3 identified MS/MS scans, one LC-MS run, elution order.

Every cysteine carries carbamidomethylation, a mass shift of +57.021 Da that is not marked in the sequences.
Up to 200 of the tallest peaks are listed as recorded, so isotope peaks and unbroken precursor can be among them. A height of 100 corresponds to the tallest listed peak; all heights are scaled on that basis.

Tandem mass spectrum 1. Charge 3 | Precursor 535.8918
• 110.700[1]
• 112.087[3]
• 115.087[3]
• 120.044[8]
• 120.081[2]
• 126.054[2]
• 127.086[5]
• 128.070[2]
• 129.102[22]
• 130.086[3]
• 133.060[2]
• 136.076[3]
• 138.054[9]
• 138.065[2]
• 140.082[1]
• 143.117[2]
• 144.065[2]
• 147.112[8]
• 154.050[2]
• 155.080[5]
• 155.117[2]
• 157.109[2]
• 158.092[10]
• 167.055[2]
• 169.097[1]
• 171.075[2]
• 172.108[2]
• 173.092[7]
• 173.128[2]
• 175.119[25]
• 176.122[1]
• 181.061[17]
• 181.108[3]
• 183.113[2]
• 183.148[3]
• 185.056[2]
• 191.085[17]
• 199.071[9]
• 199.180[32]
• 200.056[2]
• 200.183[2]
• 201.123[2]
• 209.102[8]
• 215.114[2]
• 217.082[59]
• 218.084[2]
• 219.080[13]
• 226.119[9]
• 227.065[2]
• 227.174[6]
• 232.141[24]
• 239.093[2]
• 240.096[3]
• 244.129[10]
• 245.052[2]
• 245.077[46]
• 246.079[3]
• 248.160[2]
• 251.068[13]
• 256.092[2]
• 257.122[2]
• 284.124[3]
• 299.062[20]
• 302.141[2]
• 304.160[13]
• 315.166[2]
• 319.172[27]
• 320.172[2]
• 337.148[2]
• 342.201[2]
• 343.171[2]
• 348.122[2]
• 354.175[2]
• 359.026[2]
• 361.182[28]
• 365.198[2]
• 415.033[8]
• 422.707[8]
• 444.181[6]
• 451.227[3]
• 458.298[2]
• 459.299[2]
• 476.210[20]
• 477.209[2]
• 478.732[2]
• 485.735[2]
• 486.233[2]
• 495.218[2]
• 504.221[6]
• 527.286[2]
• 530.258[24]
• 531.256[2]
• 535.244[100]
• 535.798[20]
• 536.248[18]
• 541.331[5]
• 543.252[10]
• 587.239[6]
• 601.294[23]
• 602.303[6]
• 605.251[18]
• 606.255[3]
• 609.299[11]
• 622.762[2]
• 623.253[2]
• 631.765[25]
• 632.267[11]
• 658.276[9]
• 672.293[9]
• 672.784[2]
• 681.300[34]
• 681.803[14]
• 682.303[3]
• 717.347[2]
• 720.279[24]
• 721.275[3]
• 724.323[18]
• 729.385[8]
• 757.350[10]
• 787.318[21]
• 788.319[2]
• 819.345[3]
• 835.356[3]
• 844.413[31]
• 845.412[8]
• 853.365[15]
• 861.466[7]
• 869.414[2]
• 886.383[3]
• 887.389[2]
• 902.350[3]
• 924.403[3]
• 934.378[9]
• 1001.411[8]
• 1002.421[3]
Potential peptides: {"DEVGRDDVDEDEGR": "99%"}
Matched intensity: 38% | Cleavages seen: 10 of 13 | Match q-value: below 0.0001
Labelled peaks: 175.119 -> y(1)+, 232.141 -> y(2)+, 361.182 -> y(3)+, 476.210 -> y(4)+, 605.251 -> y(5)+, 720.279 -> y(6)+, 819.345 -> y(7)+, 934.378 -> y(8)+, 631.765 -> y(11)++, 681.300 -> y(12)++, 245.077 -> b(2)+, 672.293 -> b(6)+, 787.318 -> b(7)+, 886.383 -> b(8)+, 1001.411 -> b(9)+, 623.253 -> b(11)++, 157.109 -> y(1)-H2O+, 158.092 -> y(1)-NH3+, 215.114 -> y(2)-NH3+, 343.171 -> y(3)-H2O+, 587.239 -> y(5)-H2O+, 622.762 -> y(11)-H2O++, 672.784 -> y(12)-NH3++, 227.065 -> b(2)-H2O+, 217.082 -> a(2)+, 444.181 -> int(GRDD), 486.233 -> int(RDDV), 112.087 -> imm R-NH3, 176.122 -> y(1)+ M+1, 218.084 -> a(2)+ M+1, 246.079 -> b(2)+ M+1, 477.209 -> y(4)+ M+1, 606.255 -> y(5)+ M+1, 632.267 -> y(11)++ M+1, 681.803 -> y(12)++ M+1, 682.303 -> y(12)++ M+2, 788.319 -> b(7)+ M+1, 887.389 -> b(8)+ M+1, 1002.421 -> b(9)+ M+1
Apparently also in the isolation window: M(ox)AEDGTFER/2 at m/z 536.22, with 219.080 -> b(2)+, 304.160 -> y(2)+, 348.122 -> b(3)+, 451.227 -> y(3)+, 609.299 -> y(5)+, 724.323 -> y(6)+, 853.365 -> y(7)+, 924.403 -> y(8)+

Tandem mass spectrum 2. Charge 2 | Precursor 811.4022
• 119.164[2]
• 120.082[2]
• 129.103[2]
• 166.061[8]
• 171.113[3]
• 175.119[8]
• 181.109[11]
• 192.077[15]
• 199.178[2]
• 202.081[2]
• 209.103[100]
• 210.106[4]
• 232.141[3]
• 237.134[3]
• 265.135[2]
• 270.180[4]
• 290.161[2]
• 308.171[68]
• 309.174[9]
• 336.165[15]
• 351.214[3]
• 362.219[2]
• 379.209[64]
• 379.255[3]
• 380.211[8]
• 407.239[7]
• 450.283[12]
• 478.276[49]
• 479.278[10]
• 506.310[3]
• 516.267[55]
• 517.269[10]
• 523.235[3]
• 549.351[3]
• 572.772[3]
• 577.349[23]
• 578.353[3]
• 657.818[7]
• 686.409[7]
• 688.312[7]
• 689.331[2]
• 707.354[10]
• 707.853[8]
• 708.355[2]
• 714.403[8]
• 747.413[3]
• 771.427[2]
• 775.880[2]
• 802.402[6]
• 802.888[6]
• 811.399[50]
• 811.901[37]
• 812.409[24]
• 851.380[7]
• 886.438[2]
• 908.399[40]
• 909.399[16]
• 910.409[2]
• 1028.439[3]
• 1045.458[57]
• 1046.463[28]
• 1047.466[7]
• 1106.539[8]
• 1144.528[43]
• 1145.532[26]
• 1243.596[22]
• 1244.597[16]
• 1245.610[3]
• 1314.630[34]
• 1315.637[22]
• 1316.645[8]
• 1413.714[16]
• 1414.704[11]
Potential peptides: {"AHVAVVHGYGDHFGR": "99%"}
Matched intensity: 93% | Cleavages seen: 13 of 14 | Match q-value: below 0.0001
Labelled peaks: 175.119 -> y(1)+, 232.141 -> y(2)+, 516.267 -> y(4)+, 688.312 -> y(6)+, 851.380 -> y(7)+, 908.399 -> y(8)+, 1045.458 -> y(9)+, 523.235 -> y(9)++, 1144.528 -> y(10)+, 572.772 -> y(10)++, 1314.630 -> y(12)+, 657.818 -> y(12)++, 1413.714 -> y(13)+, 707.354 -> y(13)++, 775.880 -> y(14)++, 209.103 -> b(2)+, 308.171 -> b(3)+, 379.209 -> b(4)+, 478.276 -> b(5)+, 577.349 -> b(6)+, 714.403 -> b(7)+, 771.427 -> b(8)+, 1106.539 -> b(11)+, 1243.596 -> b(12)+, 1028.439 -> y(9)-NH3+, 290.161 -> b(3)-H2O+, 181.109 -> a(2)+, 351.214 -> a(4)+, 450.283 -> a(5)+, 549.351 -> a(6)+, 686.409 -> a(7)+, 802.402 -> prec-H2O++, 802.888 -> prec-NH3++, 811.399 -> prec++, 171.113 -> int(VA), 237.134 -> int(HV), 270.180 -> int(VAV), 407.239 -> int(HVAV), 120.082 -> imm F, 210.106 -> b(2)+ M+1, 309.174 -> b(3)+ M+1, 380.211 -> b(4)+ M+1, 479.278 -> b(5)+ M+1, 517.269 -> y(4)+ M+1, 578.353 -> b(6)+ M+1, 707.853 -> y(13)++ M+1, 708.355 -> y(13)++ M+2, 811.901 -> prec++ M+1, 812.409 -> prec++ M+2, 909.399 -> y(8)+ M+1, 910.409 -> y(8)+ M+2, 1046.463 -> y(9)+ M+1, 1047.466 -> y(9)+ M+2, 1145.532 -> y(10)+ M+1, 1244.597 -> b(12)+ M+1, 1245.610 -> b(12)+ M+2, 1315.637 -> y(12)+ M+1, 1316.645 -> y(12)+ M+2

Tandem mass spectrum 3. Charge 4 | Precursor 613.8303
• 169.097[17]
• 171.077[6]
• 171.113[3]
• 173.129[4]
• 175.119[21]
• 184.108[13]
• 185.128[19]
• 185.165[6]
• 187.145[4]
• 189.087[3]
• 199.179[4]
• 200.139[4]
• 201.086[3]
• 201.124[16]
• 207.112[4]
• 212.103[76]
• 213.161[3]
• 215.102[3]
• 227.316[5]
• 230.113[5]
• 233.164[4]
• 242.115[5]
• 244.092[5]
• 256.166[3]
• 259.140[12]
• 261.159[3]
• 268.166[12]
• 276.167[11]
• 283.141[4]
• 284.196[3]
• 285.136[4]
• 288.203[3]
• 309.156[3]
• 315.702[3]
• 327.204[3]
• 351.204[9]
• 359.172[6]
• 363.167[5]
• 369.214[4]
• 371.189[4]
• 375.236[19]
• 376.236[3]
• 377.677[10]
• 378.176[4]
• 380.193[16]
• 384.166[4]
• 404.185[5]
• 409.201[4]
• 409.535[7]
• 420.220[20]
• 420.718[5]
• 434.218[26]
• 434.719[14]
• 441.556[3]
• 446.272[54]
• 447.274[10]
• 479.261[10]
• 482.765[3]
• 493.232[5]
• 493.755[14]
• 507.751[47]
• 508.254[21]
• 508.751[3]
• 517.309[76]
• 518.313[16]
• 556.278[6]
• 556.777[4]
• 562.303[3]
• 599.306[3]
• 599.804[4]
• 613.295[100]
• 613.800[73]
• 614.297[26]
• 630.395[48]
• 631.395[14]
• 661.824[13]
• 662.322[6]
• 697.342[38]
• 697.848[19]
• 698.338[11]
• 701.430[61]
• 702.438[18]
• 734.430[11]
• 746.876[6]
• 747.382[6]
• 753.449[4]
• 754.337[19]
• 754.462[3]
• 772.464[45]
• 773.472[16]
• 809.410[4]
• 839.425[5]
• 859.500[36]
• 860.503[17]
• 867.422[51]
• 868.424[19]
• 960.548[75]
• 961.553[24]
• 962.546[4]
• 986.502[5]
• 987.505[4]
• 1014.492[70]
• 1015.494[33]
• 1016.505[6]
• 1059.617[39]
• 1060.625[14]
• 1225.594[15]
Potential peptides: {"HFHAFGGLFPNPAVTSAALAAVTR": "99%"}
Matched intensity: 78% | Cleavages seen: 19 of 23 | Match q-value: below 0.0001
Labelled peaks: 175.119 -> y(1)+, 276.167 -> y(2)+, 375.236 -> y(3)+, 446.272 -> y(4)+, 517.309 -> y(5)+, 630.395 -> y(6)+, 315.702 -> y(6)++, 701.430 -> y(7)+, 772.464 -> y(8)+, 859.500 -> y(9)+, 960.548 -> y(10)+, 1059.617 -> y(11)+, 285.136 -> b(2)+, 493.232 -> b(4)+, 754.337 -> b(7)+, 377.677 -> b(7)++, 867.422 -> b(8)+, 434.218 -> b(8)++, 1014.492 -> b(9)+, 507.751 -> b(9)++, 556.278 -> b(10)++, 371.189 -> b(10)+++, 1225.594 -> b(11)+, 409.201 -> b(11)+++, 661.824 -> b(12)++, 441.556 -> b(12)+++, 697.342 -> b(13)++, 746.876 -> b(14)++, 259.140 -> y(2)-NH3+, 754.462 -> y(8)-H2O+, 404.185 -> b(3)-H2O+, 986.502 -> a(9)+, 169.097 -> int(PA), 171.077 -> int(TS-H2O), 171.113 -> int(GL), 173.129 -> int(VT-CO), 184.108 -> int(PN-CO), 185.128 -> int(AL), 189.087 -> int(TS), 201.124 -> int(VT), 212.103 -> int(PN), 230.113 -> int(SAA), 233.164 -> int(LF-CO), 256.166 -> int(AAL), 261.159 -> int(LF), 268.166 -> int(PAV), 283.141 -> int(NPA), 309.156 -> int(PNP), 327.204 -> int(AALA), 359.172 -> int(FPN), 369.214 -> int(PAVT), 380.193 -> int(PNPA), 479.261 -> int(PNPAV), 376.236 -> y(3)+ M+1, 378.176 -> b(7)++ M+1, 434.719 -> b(8)++ M+1, 447.274 -> y(4)+ M+1, 508.254 -> b(9)++ M+1, 508.751 -> b(9)++ M+2, 518.313 -> y(5)+ M+1, 556.777 -> b(10)++ M+1, 631.395 -> y(6)+ M+1, 662.322 -> b(12)++ M+1, 697.848 -> b(13)++ M+1, 702.438 -> y(7)+ M+1, 747.382 -> b(14)++ M+1, 773.472 -> y(8)+ M+1, 860.503 -> y(9)+ M+1, 868.424 -> b(8)+ M+1, 961.553 -> y(10)+ M+1, 987.505 -> a(9)+ M+1, 1015.494 -> b(9)+ M+1, 1016.505 -> b(9)+ M+2, 1060.625 -> y(11)+ M+1

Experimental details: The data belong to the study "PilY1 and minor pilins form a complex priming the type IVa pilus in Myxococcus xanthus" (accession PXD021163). The sample originates from Myxococcus xanthus DK 1622. Digestion protease: trypsin. MS instrument: Q Exactive.